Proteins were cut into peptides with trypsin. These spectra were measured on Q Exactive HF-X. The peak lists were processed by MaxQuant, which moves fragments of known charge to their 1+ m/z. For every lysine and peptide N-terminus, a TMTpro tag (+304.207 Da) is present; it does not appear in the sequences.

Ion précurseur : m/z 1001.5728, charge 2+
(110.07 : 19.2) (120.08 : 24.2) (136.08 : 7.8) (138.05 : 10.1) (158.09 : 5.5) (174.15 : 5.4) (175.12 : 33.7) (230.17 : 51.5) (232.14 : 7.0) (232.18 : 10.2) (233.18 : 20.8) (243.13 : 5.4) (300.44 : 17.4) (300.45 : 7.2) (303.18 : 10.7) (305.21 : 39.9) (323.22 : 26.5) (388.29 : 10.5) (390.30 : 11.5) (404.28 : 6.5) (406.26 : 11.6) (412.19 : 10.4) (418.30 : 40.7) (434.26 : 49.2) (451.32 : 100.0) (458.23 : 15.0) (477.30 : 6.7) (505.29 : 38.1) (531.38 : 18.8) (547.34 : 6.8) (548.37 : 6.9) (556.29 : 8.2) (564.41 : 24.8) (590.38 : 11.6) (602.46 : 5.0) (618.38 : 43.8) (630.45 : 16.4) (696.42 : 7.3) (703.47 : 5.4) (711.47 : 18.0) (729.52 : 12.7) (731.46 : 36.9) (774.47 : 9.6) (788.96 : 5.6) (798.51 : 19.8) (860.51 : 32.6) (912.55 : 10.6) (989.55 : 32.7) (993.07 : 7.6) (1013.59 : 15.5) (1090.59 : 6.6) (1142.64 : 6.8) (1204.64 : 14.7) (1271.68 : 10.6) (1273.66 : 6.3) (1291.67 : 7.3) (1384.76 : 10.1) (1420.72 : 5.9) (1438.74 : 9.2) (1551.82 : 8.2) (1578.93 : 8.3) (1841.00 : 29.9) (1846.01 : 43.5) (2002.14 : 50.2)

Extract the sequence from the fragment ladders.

Precursor: m/z 1001.5728; charge: 2+; neutral mass: 2001.131 Da.

We read the y series from the C-terminus, starting from water plus a proton (19.018):
y1 451.32: +432.30 = K(+304.21)
y2 564.41: +113.09 = L/I
y3 711.47: +147.06 = F
y4 798.51: +87.04 = S
y5 912.55: +114.04 = N
y6 1013.59: +101.04 = T
y7 1142.64: +129.05 = E
y8 1271.68: +129.04 = E
y9 1384.76: +113.08 = L/I
End of the y ladder to MH+: 617.38 = residues not identified by this step

b series, read from the N-terminus, starting from a proton (1.007):
b1 434.26: +433.25 = E with the terminal +304.21
b2 505.29: +71.03 = A
b3 618.38: +113.09 = L/I
b4 731.46: +113.08 = L/I
b5 860.51: +129.05 = E
b6 989.55: +129.04 = E
b7 1090.59: +101.04 = T
b8 1204.64: +114.05 = N
b9 1291.67: +87.03 = S
b10 1438.74: +147.07 = F
b11 1551.82: +113.08 = L/I
Last b -> MH+ - H2O (whole peptide): 432.31 = K(+304.21)

Spectrum assigned to EALLEETNSFLK (calc. 2001.128 Da). Caveat: nothing in these steps tells L from I.

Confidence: near certain, 99%
Peak labels: 120.08 imm(F) | 243.13 int LE | 305.21 cleaved tag | 406.26 a1 | 434.26 b1 | 451.32 y1 | 477.30 a2 | 505.29 b2 | 564.41 y2 | 590.38 a3 | 618.38 b3 | 703.47 a4 | 711.47 y3 | 731.46 b4 | 798.51 y4 | 860.51 b5 | 912.55 y5 | 989.55 b6 | 993.07 precursor-NH3++ | 1013.59 y6 | 1090.59 b7 | 1142.64 y7 | 1204.64 b8 | 1271.68 y8 | 1273.66 b9-H2O | 1291.67 b9 | 1384.76 y9 | 1420.72 b10-H2O | 1438.74 b10 | 1551.82 b11 | 2002.14 precursor